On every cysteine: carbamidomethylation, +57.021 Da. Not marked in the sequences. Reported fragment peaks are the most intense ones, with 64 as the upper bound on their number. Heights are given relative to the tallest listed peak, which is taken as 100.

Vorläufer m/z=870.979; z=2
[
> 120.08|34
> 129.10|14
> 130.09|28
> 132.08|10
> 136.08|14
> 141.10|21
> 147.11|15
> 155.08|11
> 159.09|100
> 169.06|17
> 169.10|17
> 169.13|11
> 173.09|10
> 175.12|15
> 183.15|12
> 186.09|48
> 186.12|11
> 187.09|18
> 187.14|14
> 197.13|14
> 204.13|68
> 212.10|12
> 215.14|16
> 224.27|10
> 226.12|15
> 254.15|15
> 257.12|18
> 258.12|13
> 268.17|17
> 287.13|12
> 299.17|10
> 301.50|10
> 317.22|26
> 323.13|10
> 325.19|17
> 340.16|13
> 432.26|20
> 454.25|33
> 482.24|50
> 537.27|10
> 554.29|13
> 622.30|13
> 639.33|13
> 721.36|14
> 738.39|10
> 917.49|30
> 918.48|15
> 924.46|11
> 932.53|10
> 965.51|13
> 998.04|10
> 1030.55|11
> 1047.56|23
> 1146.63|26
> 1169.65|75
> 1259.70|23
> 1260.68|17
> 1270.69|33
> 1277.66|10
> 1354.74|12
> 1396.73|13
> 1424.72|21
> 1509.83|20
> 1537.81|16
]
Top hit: GQATLTPLGNWAVWVK
Estimated probability: 90%
Modifications: none
Theoretical neutral mass: 1739.9359 Da
Intensity explained: 32%
Bond coverage: 6 of 15
Protein match: PBS lyase (OGH68_08030, A0ABY6I376)
Residues: 217-232
Peak labels:
* 129.10 = y1-H2O
* 130.09 = y1-NH3
* 147.11 = y1
* 159.09 = imm W
* 169.06 = b2-NH3
* 186.09 = b2
* 257.12 = b3
* 268.17 = int PLG
* 340.16 = b4-H2O
* 432.26 = y3
* 554.29 = b6-H2O
* 1169.65 = y10
* 1270.69 = y11

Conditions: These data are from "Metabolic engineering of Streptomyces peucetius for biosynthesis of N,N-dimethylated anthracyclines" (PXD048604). Organism: Streptomyces peucetius subsp. caesius. The digest was prepared with trypsin. Spectra from Q Exactive HF, fragmentation method HCD.